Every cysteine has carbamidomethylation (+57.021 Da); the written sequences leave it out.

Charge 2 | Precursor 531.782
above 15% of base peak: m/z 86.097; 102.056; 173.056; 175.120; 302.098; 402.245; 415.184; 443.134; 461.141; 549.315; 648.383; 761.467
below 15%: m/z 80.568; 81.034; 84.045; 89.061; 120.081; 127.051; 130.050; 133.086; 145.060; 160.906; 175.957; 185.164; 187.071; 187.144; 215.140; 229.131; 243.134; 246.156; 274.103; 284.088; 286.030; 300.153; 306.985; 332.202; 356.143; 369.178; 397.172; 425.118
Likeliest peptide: DGELVFGVAR, 99%
Chemical formula: C47H75N13O15
Intensity explained: 82%
Cleavages seen: 7 of 9
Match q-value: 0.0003
Taxon: Verticillium dahliae
Precursor neutral mass: 1061.549 Da
Order taken from the database: D1-G2, G7-V8
Annotated peaks: y_1 +R = 175.120, y_2 +A = 246.156, y_4 +GV = 402.245, y_5 +F = 549.315, y_6 +V = 648.383, y_7 +L = 761.467, b_2 +DG = 173.056, b_3 +E = 302.098, b_4 +L = 415.184, y_2-NH3 = 229.131, b_3-H2O = 284.088, b_4-H2O = 397.172, a_2 = 145.060, a_3 = 274.103, GE internal = 187.071, EL-CO internal = 215.140, EL internal = 243.134, GEL internal = 300.153, imm. E-H2O = 84.045, imm. L/I = 86.097, imm. E = 102.056, imm. F = 120.081

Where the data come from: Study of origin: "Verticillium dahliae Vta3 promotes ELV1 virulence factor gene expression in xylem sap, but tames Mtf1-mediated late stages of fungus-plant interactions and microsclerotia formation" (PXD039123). Species sampled: Verticillium dahliae JR2. Recorded for this sample: strain: JR2; material: mycelium; medium: potato dextrose medium; time: 5 days growth; extract: GFP-Trap pull-down eluate. Digestion protease: trypsin. These spectra were measured on Q Exactive HF. Fragment m/z values are singly charged equivalents where a charge could be assigned, and as recorded otherwise.